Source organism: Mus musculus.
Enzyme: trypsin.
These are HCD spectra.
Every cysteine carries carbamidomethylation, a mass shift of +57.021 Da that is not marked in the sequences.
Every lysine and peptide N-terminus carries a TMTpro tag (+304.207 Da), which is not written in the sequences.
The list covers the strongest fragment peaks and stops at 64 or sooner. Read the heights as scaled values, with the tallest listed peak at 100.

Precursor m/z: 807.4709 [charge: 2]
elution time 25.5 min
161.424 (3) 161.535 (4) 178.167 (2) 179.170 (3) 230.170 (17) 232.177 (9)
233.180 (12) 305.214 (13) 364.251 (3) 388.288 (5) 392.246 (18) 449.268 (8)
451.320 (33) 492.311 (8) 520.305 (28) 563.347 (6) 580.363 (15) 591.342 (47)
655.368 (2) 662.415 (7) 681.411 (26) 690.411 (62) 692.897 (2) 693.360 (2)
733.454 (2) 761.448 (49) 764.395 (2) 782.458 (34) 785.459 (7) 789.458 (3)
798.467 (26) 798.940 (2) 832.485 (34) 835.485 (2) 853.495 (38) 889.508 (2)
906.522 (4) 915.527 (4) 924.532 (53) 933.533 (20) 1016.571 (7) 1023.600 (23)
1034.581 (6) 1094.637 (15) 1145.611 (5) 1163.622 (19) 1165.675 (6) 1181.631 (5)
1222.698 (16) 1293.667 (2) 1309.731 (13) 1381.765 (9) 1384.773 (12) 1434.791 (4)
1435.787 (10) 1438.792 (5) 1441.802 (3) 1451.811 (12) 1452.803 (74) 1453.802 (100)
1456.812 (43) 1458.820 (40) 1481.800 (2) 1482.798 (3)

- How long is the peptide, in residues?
  11 residues long.

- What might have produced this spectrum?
  SGAAVAATTEK, probability 99%

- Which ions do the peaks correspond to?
  690.411 b5; 924.532 y6; 761.448 b6; 591.342 b4; 853.495 y5; 782.458 y4; 832.485 b7; 451.320 y1; 520.305 b3; 798.467 precursor-H2O^2; 681.411 y3; 1023.600 y7; 933.533 b8; 1163.622 b10; 392.246 b1; 1222.698 y10; 1094.637 y8; 580.363 y2; 305.214 cleaved tag; 449.268 b2; 492.311 a3; 1016.571 b9-H2O; 662.415 a5; 1034.581 b9; 1165.675 y9; 563.347 a4; 1145.611 b10-H2O; 915.527 b8-H2O; 906.522 y6-H2O; 364.251 a1; 835.485 y5-H2O; 733.454 a6

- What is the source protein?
  Ferrochelatase, mitochondrial (Fech, P22315), residues 38 to 48.

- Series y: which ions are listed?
  y1, y2, y3, y4, y5, y6, y7, y8, y9 and y10.

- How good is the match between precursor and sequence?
  Error -0.5 ppm vs. calculated m/z 807.4713.